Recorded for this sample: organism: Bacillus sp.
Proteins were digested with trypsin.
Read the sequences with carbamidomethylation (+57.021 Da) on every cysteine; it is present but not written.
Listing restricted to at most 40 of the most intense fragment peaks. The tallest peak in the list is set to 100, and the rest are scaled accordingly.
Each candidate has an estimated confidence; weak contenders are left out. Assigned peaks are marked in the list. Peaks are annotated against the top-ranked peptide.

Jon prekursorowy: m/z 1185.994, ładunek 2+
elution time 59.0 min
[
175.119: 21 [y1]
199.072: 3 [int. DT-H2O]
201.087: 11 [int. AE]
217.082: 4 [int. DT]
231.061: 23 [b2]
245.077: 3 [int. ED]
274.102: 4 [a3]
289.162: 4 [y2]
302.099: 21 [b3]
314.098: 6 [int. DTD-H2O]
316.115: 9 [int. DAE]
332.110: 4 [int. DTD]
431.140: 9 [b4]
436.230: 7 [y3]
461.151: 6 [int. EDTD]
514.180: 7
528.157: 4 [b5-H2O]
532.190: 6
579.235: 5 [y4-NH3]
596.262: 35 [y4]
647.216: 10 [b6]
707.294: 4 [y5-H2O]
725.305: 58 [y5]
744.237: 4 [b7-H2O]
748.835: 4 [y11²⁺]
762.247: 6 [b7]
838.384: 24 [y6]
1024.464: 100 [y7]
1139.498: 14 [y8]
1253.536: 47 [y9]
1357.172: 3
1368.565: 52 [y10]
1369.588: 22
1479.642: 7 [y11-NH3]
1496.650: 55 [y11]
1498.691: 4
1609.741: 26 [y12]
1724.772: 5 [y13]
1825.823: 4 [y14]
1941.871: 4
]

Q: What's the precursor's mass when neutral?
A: The calculation (m/z − 1.00728) × 2 returns 2369.973 Da.

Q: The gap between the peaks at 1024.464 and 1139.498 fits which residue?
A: Observed difference: 115.034. Matching residue: aspartate (D). Residue mass: 115.027.

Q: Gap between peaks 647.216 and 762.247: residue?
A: That is a gap of 115.031, so it matches aspartate (D) (residue mass 115.027).

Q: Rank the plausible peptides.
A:
1. DDAEDTDIKDNDWIECFNR | 99%

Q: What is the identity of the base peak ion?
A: Ion y7 is the peak at m/z 1024.464: the last 7 residues (WIECFNR), charge 1+.

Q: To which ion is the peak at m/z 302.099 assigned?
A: m/z 302.099 = b3; the first 3 residues (DDA), charge 1+.

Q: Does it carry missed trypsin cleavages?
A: 1 missed: after K9.

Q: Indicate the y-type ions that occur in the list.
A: y1, y2, y3, y4, y5, y6, y7, y8, y9, y10, y11, y12, y13 and y14.